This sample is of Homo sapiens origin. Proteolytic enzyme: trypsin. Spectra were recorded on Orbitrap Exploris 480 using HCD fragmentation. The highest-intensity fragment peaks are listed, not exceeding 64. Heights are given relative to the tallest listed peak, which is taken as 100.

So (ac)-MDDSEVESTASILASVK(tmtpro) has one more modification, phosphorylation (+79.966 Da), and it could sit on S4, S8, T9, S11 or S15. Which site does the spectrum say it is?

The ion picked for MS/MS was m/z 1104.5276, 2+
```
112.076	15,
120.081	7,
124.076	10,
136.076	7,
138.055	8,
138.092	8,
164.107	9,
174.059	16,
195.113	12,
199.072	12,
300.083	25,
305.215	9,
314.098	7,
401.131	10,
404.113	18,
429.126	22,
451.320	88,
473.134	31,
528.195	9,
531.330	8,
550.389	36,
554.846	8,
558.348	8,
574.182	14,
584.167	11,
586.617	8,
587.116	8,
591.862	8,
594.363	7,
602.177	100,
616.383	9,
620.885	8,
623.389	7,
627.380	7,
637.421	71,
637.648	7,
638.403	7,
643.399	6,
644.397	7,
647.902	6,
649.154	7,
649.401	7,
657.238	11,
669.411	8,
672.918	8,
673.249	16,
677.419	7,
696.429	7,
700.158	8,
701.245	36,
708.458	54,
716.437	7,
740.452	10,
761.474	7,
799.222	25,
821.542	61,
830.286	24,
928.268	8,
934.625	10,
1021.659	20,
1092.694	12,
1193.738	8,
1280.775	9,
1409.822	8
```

For b6 at 799.222, y10 at 1280.775 and y11 at 1409.822, S4 gives a match and placement on S8 gives none. Ion evidence (b6 at 799.222, y10 at 1280.775 and y11 at 1409.822) fits S4, not T9. Looking at b6 at 799.222, y7 at 1021.659 and y8 at 1092.694, the match is with S4, not with S11. (ac)-MDDS(ph)EVESTASILASVK(tmtpro), with S4 as the site.

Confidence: 0.90
Ion assignments:
b5-H3PO4: 602.177
y1: 451.320
y3: 637.421
y5: 821.542
y4: 708.458
y2: 550.389
b6-H3PO4: 701.245
b4-H3PO4: 473.134
b6: 799.222
b7-H3PO4: 830.286
y7: 1021.659
b3: 404.113
b1: 174.059
y8: 1092.694
y6: 934.625
intact tag: 305.215
y10: 1280.775
y11: 1409.822
b7: 928.268
y9: 1193.738
b5: 700.158